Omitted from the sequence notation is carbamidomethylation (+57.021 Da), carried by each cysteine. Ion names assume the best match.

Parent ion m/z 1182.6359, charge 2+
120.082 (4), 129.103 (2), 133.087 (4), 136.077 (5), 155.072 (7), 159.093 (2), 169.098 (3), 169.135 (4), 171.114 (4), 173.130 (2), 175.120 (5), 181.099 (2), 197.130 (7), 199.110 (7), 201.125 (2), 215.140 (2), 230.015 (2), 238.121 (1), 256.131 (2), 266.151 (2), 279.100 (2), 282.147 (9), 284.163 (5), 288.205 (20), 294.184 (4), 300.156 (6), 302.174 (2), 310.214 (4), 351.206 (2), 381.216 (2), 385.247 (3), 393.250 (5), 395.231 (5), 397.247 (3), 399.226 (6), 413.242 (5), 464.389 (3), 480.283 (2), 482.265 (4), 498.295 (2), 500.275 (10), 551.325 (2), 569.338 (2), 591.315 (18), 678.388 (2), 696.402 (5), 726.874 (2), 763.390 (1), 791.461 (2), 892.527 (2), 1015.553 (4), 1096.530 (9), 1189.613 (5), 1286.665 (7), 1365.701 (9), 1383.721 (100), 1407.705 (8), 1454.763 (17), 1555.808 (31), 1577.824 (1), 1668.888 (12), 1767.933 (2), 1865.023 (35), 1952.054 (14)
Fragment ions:
- y1 +R, 175.120
- y2 +I, 288.205
- y5 +TSD, 591.315
- y9, 1015.553
- y11 +SS, 1189.613
- y12 +P, 1286.665
- y13 +P, 1383.721
- y14 +A, 1454.763
- y15 +T, 1555.808
- y16 +I, 1668.888
- y18 +PV, 1865.023
- y19 +S, 1952.054
- b2 +TP, 199.110
- b3 +T, 300.156
- b4 +I, 413.242
- b5 +S, 500.275
- b7 +PV, 696.402
- y13-18, 1365.701
- b2-18, 181.099
- b3-18, 282.147
- b4-18, 395.231
- b5-18, 482.265
- b7-18, 678.388
- b8-18, 791.461
- b9-18, 892.527
- a2, 171.114
- a4, 385.247
- internal AP, 169.098
- internal PV-28, 169.135
- internal IS-28, 173.130
- internal PV, 197.130
- internal IS, 201.125
- internal TI, 215.140
- internal APP, 266.151
- internal SPV, 284.163
- internal TIS, 302.174
- internal PVI, 310.214
- internal ISPV, 397.247
- internal PTIS, 399.226
Candidate: TPTISPVITAPPSSPVLDTSDIR
Match probability: 99%
Mods: none
Molecular formula: C104H174N26O36
Monoisotopic mass: 2363.2584 Da
Mass error: -0.5 ppm
Intensity explained: 83%
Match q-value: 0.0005
Observed mass: 2363.257 Da
Order not shown by the fragments: T1-P2, P6-V7, P15-D18, T19-D21

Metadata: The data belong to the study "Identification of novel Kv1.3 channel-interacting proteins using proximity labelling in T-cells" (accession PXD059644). Species of origin: Homo sapiens. Conditions of this sample: strain: Jurkat clone E6-1; material: cells; medium: RPMI-1640 with 10% FBS. Peptides were produced with trypsin as the protease. These spectra were measured on Q Exactive. Note that fragments of known charge are reported as if singly charged.